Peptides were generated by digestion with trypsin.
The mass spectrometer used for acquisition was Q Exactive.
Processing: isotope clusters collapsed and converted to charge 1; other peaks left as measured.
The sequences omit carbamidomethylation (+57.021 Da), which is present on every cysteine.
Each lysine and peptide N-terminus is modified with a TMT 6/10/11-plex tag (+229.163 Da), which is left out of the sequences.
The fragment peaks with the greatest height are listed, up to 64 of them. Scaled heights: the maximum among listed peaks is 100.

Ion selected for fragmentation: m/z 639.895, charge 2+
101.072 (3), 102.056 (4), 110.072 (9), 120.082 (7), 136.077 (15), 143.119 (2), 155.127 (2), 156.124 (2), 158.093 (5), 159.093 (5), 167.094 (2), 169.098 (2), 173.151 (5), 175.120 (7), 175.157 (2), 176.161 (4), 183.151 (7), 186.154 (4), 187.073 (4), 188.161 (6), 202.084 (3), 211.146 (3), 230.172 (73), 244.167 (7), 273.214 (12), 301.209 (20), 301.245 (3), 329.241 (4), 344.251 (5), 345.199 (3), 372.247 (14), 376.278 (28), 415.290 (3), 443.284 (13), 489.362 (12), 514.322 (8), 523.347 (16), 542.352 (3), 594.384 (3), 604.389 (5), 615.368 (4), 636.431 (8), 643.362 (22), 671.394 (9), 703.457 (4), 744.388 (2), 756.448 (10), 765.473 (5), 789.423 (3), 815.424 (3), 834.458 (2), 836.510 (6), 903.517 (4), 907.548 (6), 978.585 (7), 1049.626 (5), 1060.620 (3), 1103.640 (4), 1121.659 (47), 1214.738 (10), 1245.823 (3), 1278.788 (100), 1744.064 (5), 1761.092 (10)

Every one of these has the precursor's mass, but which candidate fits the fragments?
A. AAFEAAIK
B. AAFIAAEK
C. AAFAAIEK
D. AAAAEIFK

Answer: D

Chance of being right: 0.99
Matched peaks:
| m/z | ion |
|---|---|
| 1278.788 | precursor |
| 230.172 | tag ion |
| 376.278 | y1 |
| 643.362 | b5 |
| 301.209 | b1 |
| 523.347 | y2 |
| 372.247 | b2 |
| 443.284 | b3 |
| 273.214 | a1 |
| 756.448 | b6 |
| 514.322 | b4 |
| 636.431 | y3 |
| 978.585 | y7 |
| 120.082 | immonium F |
| 836.510 | y5 |
| 907.548 | y6 |
| 765.473 | y4 |
| 344.251 | a2 |
| 615.368 | a5 |
| 903.517 | b7 |
| 102.056 | immonium E |
| 415.290 | a3 |